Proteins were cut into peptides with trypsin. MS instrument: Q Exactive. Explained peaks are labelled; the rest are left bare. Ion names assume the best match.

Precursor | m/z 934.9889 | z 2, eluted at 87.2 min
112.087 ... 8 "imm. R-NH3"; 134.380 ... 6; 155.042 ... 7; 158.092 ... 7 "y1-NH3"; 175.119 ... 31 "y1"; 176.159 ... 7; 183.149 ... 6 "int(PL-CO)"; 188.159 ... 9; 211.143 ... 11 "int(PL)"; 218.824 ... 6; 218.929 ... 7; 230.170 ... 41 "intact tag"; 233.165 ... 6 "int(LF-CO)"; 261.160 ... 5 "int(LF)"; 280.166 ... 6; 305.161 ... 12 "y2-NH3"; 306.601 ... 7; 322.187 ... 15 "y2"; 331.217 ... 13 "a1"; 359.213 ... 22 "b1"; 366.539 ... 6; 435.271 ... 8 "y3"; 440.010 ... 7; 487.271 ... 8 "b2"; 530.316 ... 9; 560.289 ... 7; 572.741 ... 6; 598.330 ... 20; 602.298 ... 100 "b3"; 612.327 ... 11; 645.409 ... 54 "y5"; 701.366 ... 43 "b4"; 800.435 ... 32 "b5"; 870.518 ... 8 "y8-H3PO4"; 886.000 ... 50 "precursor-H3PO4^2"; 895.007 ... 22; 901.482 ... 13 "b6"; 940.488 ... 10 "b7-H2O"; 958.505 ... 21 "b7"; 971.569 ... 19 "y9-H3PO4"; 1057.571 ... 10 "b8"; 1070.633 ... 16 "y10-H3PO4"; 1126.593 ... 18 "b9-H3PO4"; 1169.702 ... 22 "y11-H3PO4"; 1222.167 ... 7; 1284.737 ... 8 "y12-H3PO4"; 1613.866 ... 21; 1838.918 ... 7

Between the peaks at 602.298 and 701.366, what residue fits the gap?
Difference 99.068, in line with valine (V) (residue mass 99.068).

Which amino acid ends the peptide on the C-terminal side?
R, arginine.

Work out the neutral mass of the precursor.
Taking the proton mass 1.00728 off the m/z and then multiplying by 2 gives 1867.963 Da.

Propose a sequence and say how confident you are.
(+229.16)-EQDVVTGVS(+79.97)PLLFR
Conf.: 0.99

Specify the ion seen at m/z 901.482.
The identity of the m/z 901.482 peak is b6: the first 6 residues (EQDVVT), charge 1+.

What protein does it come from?
Microtubule-associated serine/threonine-protein kinase 2 (MAST2, Q6P0Q8), residues 58 to 71.

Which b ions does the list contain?
b1, b2, b3, b4, b5, b6, b7 and b8.

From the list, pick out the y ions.
y1, y2, y3 and y5.